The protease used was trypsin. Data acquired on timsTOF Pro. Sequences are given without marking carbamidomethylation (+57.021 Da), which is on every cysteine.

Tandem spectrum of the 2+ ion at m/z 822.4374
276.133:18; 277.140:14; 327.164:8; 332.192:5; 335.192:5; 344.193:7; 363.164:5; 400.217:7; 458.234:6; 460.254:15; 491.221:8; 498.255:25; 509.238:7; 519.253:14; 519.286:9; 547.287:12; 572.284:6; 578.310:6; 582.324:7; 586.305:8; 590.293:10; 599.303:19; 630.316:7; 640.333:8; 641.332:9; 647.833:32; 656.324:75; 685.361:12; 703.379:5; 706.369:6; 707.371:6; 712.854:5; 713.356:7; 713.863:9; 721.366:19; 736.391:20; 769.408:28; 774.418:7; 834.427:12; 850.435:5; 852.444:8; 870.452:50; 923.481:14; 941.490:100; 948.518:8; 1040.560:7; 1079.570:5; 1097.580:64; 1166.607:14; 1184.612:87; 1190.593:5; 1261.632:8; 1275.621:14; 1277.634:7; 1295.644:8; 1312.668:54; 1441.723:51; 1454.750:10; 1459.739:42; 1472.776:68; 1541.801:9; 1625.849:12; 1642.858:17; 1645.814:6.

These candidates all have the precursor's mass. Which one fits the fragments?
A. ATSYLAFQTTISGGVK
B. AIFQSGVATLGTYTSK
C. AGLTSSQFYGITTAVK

Candidate B, AIFQSGVATLGTYTSK. In terms of matched b and y ions, the counts are 2 for A, 17 for B and 0 for C.

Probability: 99%
Fragment annotation: 335.192 = y3, 498.255 = y4, 599.303 = y5, 656.324 = y6, 769.408 = y7, 870.452 = y8, 941.490 = y9, 1040.560 = y10, 1097.580 = y11, 1184.612 = y12, 1312.668 = y13, 1459.739 = y14, 332.192 = b3, 460.254 = b4, 547.287 = b5, 703.379 = b7, 774.418 = b8, 852.444 = y8-H2O, 923.481 = y9-H2O, 1079.570 = y11-H2O, 1166.607 = y12-H2O, 1295.644 = y13-NH3, 647.833 = y13-H2O²⁺, 1441.723 = y14-H2O, 721.366 = y14-H2O²⁺, 685.361 = b7-H2O, 276.133 = internal-FQ, 363.164 = internal-FQS
Apparently also in the isolation window: VAPLAENLQSELTTR/2 at m/z 821.44, with 706.369 = y6, 834.427 = y7, 1190.593 = y10, 1261.632 = y11